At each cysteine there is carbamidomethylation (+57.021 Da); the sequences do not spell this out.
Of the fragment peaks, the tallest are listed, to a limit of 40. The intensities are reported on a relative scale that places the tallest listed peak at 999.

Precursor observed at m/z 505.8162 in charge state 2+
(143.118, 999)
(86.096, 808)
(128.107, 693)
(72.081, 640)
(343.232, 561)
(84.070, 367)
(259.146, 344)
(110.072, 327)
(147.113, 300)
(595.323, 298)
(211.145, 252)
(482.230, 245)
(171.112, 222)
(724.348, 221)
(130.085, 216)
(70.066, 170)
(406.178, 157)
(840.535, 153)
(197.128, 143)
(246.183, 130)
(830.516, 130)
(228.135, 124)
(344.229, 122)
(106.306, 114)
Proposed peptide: AVGLIDVPVK
Estimated probability: 0.99
Calculated mass: 1009.6172 Da; Share of listed intensity explained: 58%; Precursor neutral mass: 1009.618 Da; Stretches of unproven order: A1-V2, L4-V7
Assigned peaks:
(143.118, 999) (a2)
(86.096, 808) (imm L/I)
(128.107, 693) (unknown)
(72.081, 640) (imm V)
(343.232, 561) (y3)
(84.070, 367) (unknown)
(259.146, 344) (unknown)
(110.072, 327) (unknown)
(147.113, 300) (y1)
(595.323, 298) (unknown)
(211.145, 252) (unknown)
(482.230, 245) (unknown)
(171.112, 222) (b2)
(724.348, 221) (unknown)
(130.085, 216) (y1-NH3)
(70.066, 170) (imm P)
(406.178, 157) (unknown)
(840.535, 153) (y8)
(197.128, 143) (internal-VP)
(246.183, 130) (y2)
(830.516, 130) (unknown)
(228.135, 124) (b3)
(344.229, 122) (unknown)
(106.306, 114) (unknown)

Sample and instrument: In terms of species, the sample is from Streptococcus pneumoniae TIGR4. Sample details: strain: TIGR4; material: purified 70S ribosome; extract: in-gel trypsin digest, three gel slices. The proteins underwent trypsin digestion. The peptides were measured on Q Exactive HF.